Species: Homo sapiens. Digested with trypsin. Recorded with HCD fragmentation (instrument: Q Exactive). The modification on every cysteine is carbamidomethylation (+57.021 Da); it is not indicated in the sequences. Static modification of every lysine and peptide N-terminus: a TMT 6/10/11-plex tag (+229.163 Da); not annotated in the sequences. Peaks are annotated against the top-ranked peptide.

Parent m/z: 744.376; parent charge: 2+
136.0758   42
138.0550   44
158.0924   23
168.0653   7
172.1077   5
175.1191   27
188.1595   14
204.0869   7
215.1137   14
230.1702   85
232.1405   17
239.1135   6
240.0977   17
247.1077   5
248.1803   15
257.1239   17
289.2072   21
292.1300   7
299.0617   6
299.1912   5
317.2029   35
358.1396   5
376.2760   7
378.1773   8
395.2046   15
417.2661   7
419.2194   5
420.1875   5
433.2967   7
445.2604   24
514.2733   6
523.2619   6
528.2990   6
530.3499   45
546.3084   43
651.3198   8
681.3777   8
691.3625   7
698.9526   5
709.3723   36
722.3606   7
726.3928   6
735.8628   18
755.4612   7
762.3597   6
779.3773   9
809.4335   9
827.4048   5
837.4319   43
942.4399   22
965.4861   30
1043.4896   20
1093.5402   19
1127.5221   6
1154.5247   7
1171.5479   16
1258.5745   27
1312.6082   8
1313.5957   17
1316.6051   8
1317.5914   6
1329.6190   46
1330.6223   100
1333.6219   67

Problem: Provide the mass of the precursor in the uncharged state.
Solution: Taking the proton mass 1.00728 off the m/z and then multiplying by 2 gives 1486.737 Da.

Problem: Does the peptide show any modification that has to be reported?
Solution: None.

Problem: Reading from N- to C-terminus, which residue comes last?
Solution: R, that is, arginine.

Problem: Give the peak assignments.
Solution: 175.1191 y1 +R; 232.1405 y2 +G; 395.2046 y3 +Y; 523.2619 y4 +Q; 651.3198 y5 +Q; 779.3773 y6 +Q; 942.4399 y7 +Y; 1043.4896 y8 +T; 1171.5479 y9 +Q; 317.2029 b1 +S; 445.2604 b2 +Q; 546.3084 b3 +T; 709.3723 b4 +Y; 837.4319 b5 +Q; 965.4861 b6 +Q; 1093.5402 b7 +Q; 158.0924 y1-NH3; 215.1137 y2-NH3; 378.1773 y3-NH3; 762.3597 y6-NH3; 1154.5247 y9-NH3; 528.2990 b3-H2O; 691.3625 b4-H2O; 289.2072 a1; 417.2661 a2; 681.3777 a4; 809.4335 a5; 735.8628 prec-NH3(2+); 257.1239 QQ internal; 292.1300 YQ internal; 420.1875 YQQ internal; 136.0758 immonium Y; 230.1702 whole tag

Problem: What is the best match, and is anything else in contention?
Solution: SQTYQQQYGR
Confidence in the match: secure, 99%